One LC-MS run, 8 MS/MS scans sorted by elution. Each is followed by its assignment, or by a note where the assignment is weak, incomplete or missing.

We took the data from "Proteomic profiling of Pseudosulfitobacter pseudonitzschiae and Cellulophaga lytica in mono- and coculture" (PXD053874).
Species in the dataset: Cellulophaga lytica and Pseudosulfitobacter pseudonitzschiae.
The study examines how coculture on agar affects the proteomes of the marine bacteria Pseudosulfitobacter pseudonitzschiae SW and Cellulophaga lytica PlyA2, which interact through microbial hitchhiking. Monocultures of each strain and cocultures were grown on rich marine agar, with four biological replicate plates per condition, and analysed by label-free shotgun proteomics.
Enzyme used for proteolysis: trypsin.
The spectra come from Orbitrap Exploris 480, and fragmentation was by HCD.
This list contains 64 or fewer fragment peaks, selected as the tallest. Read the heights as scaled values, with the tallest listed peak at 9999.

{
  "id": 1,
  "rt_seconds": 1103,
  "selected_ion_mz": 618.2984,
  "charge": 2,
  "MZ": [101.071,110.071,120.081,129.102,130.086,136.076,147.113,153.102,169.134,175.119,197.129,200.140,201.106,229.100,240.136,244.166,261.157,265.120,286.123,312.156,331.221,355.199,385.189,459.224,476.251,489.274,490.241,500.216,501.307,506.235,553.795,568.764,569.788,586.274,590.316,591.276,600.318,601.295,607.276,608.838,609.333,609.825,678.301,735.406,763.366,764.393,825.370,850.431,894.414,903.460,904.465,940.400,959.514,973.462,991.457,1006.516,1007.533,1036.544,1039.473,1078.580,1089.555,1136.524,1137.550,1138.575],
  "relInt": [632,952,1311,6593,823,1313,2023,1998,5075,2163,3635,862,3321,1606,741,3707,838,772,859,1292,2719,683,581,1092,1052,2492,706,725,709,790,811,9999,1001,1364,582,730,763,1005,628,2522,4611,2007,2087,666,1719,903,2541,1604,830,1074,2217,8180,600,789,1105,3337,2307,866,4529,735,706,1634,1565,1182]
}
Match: VPVDFSDQSNK
Assignment confidence: 99%
Marked peaks: 147.113: y1 | 261.157: y2 | 476.251: y4 | 591.276: y5 | 678.301: y6 | 825.370: y7 | 940.400: y8 | 1039.473: y9 | 1136.524: y10 | 568.764: y10²⁺ | 197.129: b2 | 129.102: y1-H2O | 130.086: y1-NH3 | 459.224: y4-NH3 | 169.134: a2 | 312.156: int PVD | 101.071: imm. Q | 120.081: imm. F

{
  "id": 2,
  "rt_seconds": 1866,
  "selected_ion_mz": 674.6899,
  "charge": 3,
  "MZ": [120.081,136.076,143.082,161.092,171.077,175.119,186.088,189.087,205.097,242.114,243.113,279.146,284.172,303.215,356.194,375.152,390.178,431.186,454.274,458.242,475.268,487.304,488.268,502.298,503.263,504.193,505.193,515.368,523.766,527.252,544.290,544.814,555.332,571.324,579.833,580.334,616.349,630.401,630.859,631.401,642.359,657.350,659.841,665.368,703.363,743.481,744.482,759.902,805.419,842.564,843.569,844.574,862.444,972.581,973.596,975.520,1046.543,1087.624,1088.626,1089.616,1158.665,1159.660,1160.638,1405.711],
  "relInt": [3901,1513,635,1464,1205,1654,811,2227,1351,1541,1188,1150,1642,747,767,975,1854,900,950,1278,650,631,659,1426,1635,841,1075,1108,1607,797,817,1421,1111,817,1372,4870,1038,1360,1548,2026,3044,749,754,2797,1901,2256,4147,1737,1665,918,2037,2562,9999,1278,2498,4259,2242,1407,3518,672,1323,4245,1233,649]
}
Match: FGGQLLSGTNALGYSTGLHK with an M+1 precursor
Assignment confidence: 99%
Marked peaks: 284.172: y2 | 454.274: y4 | 555.332: y5 | 642.359: y6 | 805.419: y7 | 862.444: y8 | 975.520: y9 | 488.268: y9²⁺ | 659.841: y13²⁺ | 1405.711: y14 | 703.363: y14²⁺ | 759.902: y15²⁺ | 205.097: b2 | 390.178: b4 | 503.263: b5 | 616.349: b6 | 1046.543: b11 | 475.268: a5 | 356.194: int GGQL | 120.081: imm. F | 136.076: imm. Y

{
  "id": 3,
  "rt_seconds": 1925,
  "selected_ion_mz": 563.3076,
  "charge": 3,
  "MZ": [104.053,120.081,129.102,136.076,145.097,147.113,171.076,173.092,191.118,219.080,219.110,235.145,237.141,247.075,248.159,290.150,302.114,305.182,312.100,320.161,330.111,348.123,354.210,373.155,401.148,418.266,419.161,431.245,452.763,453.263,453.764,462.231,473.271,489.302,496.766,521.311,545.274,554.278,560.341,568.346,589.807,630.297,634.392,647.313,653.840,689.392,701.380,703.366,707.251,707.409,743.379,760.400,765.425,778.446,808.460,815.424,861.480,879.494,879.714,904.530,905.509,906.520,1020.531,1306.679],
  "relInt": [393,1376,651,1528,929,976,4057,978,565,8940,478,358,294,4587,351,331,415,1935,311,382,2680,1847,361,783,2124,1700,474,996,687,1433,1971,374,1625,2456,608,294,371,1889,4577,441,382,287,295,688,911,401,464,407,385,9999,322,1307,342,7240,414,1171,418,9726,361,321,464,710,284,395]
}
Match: KEQFNLLNDIPSAAK
Assignment confidence: 85%
Competing matches: another sequence or form [15%]
Marked peaks: 147.113: y1 | 145.097: y3²⁺ | 473.271: y5 | 237.141: y5²⁺ | 701.380: y7 | 815.424: y8 | 647.313: b5 | 760.400: b6 | 129.102: y1-H2O | 568.346: y6-H2O | 120.081: imm. F

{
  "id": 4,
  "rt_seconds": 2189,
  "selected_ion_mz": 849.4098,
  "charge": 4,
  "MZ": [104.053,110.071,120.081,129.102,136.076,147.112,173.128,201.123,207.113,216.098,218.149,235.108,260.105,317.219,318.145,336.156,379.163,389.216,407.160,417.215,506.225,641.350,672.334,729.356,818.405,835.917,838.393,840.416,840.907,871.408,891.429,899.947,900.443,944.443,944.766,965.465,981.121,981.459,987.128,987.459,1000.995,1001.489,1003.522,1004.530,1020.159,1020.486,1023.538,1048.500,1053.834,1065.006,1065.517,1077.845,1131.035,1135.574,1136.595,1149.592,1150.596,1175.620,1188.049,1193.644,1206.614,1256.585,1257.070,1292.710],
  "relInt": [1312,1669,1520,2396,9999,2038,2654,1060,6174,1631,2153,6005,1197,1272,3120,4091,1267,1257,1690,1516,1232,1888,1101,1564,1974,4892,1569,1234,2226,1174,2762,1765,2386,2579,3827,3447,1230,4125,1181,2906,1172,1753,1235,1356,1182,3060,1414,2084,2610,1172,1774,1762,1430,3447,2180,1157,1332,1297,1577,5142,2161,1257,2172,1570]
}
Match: YATVQGYVHDMGAAMQGGVGGHAGLFSNANDVAK with an M+1 precursor
Assignment confidence: 85%
Competing matches: another sequence or form [15%]
Marked peaks: 147.112: y1 | 218.149: y2 | 317.219: y3 | 818.405: y8 | 965.465: y9 | 1135.574: y11 | 1206.614: y12 | 672.334: y13²⁺ | 729.356: y15²⁺ | 835.917: y18²⁺ | 899.947: y19²⁺ | 1000.995: y21²⁺ | 1065.006: y23²⁺ | 1188.049: y25²⁺ | 1256.585: y26²⁺ | 944.443: y29³⁺ | 987.128: y30³⁺ | 1020.159: y31³⁺ | 1053.834: y32³⁺ | 235.108: b2 | 336.156: b3 | 129.102: y1-H2O | 201.123: y2-NH3 | 891.429: y19-NH3²⁺ | 318.145: b3-H2O | 417.215: b4-H2O | 1001.489: b9-H2O | 207.113: a2 | 260.105: int MQ | 389.216: int AGLF | 104.053: imm. M | 110.071: imm. H | 120.081: imm. F | 136.076: imm. Y | 900.443: y19²⁺ iso1 | 987.459: y30³⁺ iso1 | 1020.486: y31³⁺ iso1

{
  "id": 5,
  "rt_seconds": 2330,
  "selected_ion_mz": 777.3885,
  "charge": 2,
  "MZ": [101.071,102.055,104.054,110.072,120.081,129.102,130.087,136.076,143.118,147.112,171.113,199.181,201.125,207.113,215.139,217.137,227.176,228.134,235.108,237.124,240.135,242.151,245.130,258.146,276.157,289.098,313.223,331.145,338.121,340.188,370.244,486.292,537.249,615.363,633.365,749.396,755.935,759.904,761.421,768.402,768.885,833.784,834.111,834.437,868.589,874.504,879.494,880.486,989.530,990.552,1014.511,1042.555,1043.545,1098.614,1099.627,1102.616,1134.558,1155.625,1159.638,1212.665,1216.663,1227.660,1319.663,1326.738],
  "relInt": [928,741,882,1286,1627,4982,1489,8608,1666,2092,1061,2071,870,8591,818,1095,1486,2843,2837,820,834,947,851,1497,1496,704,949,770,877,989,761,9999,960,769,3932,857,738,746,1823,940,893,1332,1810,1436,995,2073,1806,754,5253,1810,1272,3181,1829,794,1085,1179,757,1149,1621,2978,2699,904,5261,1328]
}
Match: AYCGGIDLQFPIEK
Assignment confidence: 90%
Marked peaks: 147.112: y1 | 276.157: y2 | 486.292: y4 | 633.365: y5 | 761.421: y6 | 874.504: y7 | 989.530: y8 | 1102.616: y9 | 1159.638: y10 | 1216.663: y11 | 1319.663: y12 | 235.108: b2 | 338.121: b3 | 129.102: y1-H2O | 130.087: y1-NH3 | 258.146: y2-H2O | 207.113: a2 | 768.885: p-NH3²⁺ | 143.118: int GI-CO | 171.113: int GI | 228.134: int GGI | 242.151: int LQ | 245.130: int FP | 331.145: int CGGI | 340.188: int PIE | 101.071: imm. Q | 102.055: imm. E | 120.081: imm. F | 136.076: imm. Y

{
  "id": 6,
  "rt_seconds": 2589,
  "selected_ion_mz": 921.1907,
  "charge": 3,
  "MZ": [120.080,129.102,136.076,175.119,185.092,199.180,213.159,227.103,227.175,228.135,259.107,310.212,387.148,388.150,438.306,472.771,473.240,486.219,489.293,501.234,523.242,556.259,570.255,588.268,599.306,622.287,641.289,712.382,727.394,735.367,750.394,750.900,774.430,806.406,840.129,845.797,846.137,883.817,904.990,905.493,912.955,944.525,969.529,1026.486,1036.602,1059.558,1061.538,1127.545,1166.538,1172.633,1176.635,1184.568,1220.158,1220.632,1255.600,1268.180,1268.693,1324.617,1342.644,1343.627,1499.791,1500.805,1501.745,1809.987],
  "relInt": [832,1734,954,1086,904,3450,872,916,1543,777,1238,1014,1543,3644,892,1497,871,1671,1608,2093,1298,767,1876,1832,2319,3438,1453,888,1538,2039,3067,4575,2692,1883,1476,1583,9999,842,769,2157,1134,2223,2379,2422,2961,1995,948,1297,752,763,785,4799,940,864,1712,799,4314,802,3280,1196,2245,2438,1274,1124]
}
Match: LLPSSDVLKPIVPETLDGLGLDWKR
Assignment confidence: 90%
Marked peaks: 175.119: y1 | 489.293: y3 | 774.430: y6 | 944.525: y8 | 472.771: y8²⁺ | 1059.558: y9 | 1172.633: y10 | 1499.791: y13 | 750.394: y13²⁺ | 904.990: y16²⁺ | 1268.180: y23²⁺ | 845.797: y23³⁺ | 227.175: b2 | 712.382: b7 | 199.180: a2 | 228.135: int GLG | 310.212: int PIV | 387.148: int PSSD | 438.306: int VLKP | 486.219: int PSSDV | 556.259: int PETLD | 599.306: int PSSDVL | 750.900: y13²⁺ iso1 | 1500.805: y13 iso1

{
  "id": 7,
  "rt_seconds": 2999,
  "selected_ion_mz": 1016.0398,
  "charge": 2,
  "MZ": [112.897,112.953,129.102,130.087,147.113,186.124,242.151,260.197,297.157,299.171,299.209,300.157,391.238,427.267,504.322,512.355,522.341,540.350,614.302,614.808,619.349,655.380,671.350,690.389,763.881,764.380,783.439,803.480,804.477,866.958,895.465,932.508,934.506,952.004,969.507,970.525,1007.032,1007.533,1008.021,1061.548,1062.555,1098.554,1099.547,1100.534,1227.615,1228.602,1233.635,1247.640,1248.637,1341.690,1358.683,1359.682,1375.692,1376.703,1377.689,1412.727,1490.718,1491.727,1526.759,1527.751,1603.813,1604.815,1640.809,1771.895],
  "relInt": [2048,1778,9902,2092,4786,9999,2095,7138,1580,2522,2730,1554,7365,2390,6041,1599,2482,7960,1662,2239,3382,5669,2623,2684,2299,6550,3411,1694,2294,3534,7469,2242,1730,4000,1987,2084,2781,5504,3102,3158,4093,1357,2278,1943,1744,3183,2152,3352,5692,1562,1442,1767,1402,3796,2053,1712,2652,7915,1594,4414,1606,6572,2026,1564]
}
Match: GAIGKLDQWEELADIMLK with an M+1 precursor
Assignment confidence: 99%
Marked peaks: 147.113: y1 | 260.197: y2 | 391.238: y3 | 504.322: y4 | 619.349: y5 | 690.389: y6 | 803.480: y7 | 932.508: y8 | 1061.548: y9 | 1247.640: y10 | 1375.692: y11 | 1490.718: y12 | 1603.813: y13 | 242.151: b3 | 299.171: b4 | 427.267: b5 | 540.350: b6 | 655.380: b7 | 783.439: b8 | 969.507: b9 | 1098.554: b10 | 1227.615: b11 | 614.302: b11²⁺ | 1526.759: b14 | 763.881: b14²⁺ | 129.102: y1-H2O | 130.087: y1-NH3 | 1358.683: y11-NH3 | 1771.895: y15-NH3 | 522.341: b6-H2O | 512.355: a6 | 1007.032: p-NH3²⁺ | 186.124: int GK | 299.209: int IGK | 300.157: int LAD | 614.808: b11²⁺ iso1 | 764.380: b14²⁺ iso1 | 804.477: y7 iso1 | 1007.533: p-NH3²⁺ iso1 | 1062.555: y9 iso1 | 1099.547: b10 iso1 | 1248.637: y10 iso1 | 1359.682: y11-NH3 iso1 | 1376.703: y11 iso1 | 1491.727: y12 iso1 | 1527.751: b14 iso1 | 1604.815: y13 iso1

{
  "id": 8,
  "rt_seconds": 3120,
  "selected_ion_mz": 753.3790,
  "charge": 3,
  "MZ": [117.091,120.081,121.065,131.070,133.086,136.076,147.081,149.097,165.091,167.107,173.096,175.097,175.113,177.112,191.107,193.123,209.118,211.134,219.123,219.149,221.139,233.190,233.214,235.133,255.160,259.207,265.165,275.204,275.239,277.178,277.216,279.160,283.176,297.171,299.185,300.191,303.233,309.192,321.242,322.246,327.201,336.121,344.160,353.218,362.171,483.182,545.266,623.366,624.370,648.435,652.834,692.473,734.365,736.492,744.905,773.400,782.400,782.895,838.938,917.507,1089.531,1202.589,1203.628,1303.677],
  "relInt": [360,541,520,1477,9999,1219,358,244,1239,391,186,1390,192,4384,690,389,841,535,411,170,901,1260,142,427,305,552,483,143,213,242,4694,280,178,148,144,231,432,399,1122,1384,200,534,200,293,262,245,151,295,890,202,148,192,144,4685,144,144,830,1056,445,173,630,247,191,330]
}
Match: DGYFVLPYTIGDYLSHEIR
Assignment confidence: 45%
Competing matches: another sequence or form [55%]
Marked peaks: 1089.531: y9 | 545.266: y9²⁺ | 1303.677: y11 | 782.400: y13²⁺ | 838.938: y14²⁺ | 336.121: b3 | 483.182: b4 | 773.400: y13-H2O²⁺ | 120.081: imm. F | 136.076: imm. Y | 782.895: y13²⁺ iso1